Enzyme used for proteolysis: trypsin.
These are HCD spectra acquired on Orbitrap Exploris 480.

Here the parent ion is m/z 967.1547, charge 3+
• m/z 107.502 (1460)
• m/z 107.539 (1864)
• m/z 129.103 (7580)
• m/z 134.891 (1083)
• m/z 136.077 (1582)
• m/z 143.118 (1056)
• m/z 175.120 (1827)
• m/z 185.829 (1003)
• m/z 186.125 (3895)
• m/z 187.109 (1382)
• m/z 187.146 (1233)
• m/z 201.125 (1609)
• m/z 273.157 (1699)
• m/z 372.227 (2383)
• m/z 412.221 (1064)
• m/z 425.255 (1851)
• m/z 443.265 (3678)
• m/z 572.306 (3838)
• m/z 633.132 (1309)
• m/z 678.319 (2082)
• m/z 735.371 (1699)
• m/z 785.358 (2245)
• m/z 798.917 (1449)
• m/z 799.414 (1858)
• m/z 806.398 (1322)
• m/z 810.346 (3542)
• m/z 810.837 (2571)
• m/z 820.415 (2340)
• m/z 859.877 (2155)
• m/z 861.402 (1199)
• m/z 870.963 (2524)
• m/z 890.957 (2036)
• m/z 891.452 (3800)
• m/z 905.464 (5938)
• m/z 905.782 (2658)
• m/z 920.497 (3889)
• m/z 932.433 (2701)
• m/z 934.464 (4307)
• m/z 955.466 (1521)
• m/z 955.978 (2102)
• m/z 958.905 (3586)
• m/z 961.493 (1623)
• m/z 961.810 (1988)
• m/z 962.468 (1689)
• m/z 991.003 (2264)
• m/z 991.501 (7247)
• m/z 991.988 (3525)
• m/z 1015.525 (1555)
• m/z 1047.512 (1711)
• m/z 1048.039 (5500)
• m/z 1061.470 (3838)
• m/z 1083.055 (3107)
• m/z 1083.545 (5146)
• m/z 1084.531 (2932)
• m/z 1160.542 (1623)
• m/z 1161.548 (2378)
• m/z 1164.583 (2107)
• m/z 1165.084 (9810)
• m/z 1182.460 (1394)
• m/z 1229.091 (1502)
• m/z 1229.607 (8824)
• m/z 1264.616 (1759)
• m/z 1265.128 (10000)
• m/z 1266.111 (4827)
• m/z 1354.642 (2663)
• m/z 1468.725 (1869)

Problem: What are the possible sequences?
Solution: VSGKAEYALAEGQKLGHVEFGGGEYFR
Confidence in the match: 99%

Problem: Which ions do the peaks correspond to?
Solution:
y1 175.12
y7 785.36
y8 932.43
y9 1061.47
y10 1160.54
y12 1354.64
y16²⁺ 890.96
y17²⁺ 955.47
y19²⁺ 1047.51
y20²⁺ 1083.06
y21²⁺ 1164.58
y22²⁺ 1229.09
y23²⁺ 1264.62
b2 187.11
b4 372.23
b5 443.27
b6 572.31
b7 735.37
b8 806.40
b5-H2O 425.26
precursor-NH3³⁺ 961.49
int(SGK) 273.16
imm. Y 136.08
y16²⁺ iso1 891.45

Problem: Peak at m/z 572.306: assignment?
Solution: m/z 572.306: b6, the first 6 residues (VSGKAE), charge 1+.

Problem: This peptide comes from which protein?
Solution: Molecular chaperone Hsp20 (C3Y92_04350, A0A4P6HHB9, Solidesulfovibrio carbinolicus), residues 54 to 80.

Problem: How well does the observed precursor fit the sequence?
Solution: The m/z should be 967.1506 in theory, so the error is +4.2 ppm.